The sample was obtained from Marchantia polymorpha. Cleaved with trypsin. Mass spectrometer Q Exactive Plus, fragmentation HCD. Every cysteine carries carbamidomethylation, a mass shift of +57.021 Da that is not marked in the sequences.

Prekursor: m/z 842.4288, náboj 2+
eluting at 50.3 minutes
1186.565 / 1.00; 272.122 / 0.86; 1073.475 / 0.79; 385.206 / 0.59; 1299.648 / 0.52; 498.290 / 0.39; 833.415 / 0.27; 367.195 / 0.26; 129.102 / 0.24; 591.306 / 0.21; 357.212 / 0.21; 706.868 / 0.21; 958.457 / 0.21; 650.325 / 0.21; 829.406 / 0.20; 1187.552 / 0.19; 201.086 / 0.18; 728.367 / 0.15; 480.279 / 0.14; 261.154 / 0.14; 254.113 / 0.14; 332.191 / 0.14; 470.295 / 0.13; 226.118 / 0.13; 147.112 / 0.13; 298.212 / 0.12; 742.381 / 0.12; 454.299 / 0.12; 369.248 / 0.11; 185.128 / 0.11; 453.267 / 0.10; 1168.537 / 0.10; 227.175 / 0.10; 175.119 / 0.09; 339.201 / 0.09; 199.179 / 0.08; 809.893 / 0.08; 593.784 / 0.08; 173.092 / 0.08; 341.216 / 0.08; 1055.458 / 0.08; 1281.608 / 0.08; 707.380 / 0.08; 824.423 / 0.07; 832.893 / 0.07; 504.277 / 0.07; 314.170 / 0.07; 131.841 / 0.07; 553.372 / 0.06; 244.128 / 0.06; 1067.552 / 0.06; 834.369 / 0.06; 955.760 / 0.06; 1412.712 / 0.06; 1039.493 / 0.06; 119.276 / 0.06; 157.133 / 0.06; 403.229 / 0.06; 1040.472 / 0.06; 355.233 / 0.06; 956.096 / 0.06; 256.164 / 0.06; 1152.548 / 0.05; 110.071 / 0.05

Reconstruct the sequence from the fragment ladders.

Precursor neutral mass is 1682.843 Da (m/z 842.4288, charge state 2+).

Start at 19.018 (water plus a proton) and follow the y series from the C-terminus:
y1 147.112: +128.094 = K
y2 261.154: +114.042 = N
y3 332.191: +71.037 = A
y4 403.229: +71.038 = A
y5 504.277: +101.048 = T
y6 591.306: +87.029 = S
y7 728.367: +137.061 = H
y8 829.406: +101.039 = T
y9 958.457: +129.051 = E
y10 1073.475: +115.018 = D
y11 1186.565: +113.090 = L/I
y12 1299.648: +113.083 = L/I
Step from the final y ion to the whole peptide (MH+): 384.20 = an unassigned stretch

b ions in order from the N-terminus, measured from a proton (1.007):
b2 201.086: +200.079 = a gap that fits A + E (order open)
b3 272.122: +71.036 = A
b4 385.206: +113.084 = L/I
b5 498.290: +113.084 = L/I

These singly charged ions give only part of the sequence: [gap 200.079]ALLLDETHSTAANK. Mass does not tell L from I, so L stands for either.

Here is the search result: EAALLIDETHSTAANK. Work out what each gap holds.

Gap 200.079 -> EA (200.080)
The whole peptide comes to 1682.848 Da, against 1682.843 measured.

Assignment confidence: 0.99
Marked peaks:
ion	m/z
y11	1186.565
b3	272.122
y10	1073.475
b4	385.206
y12	1299.648
b5	498.290
prec-H2O^2	833.415
b4-H2O	367.195
y1-H2O	129.102
y6	591.306
a4	357.212
y13^2	706.868
y9	958.457
y12^2	650.325
y8	829.406
b2	201.086
y7	728.367
b5-H2O	480.279
y2	261.154
b3-H2O	254.113
y3	332.191
a5	470.295
y1	147.112
int ALL	298.212
y14^2	742.381
int AALL	369.248
int AL	185.128
int LL	227.175
int LL-CO	199.179
y11^2	593.784
a2	173.092
y10-H2O	1055.458
y5	504.277
a3	244.128
int AL-CO	157.133
y4	403.229
int AAL	256.164
imm. H	110.071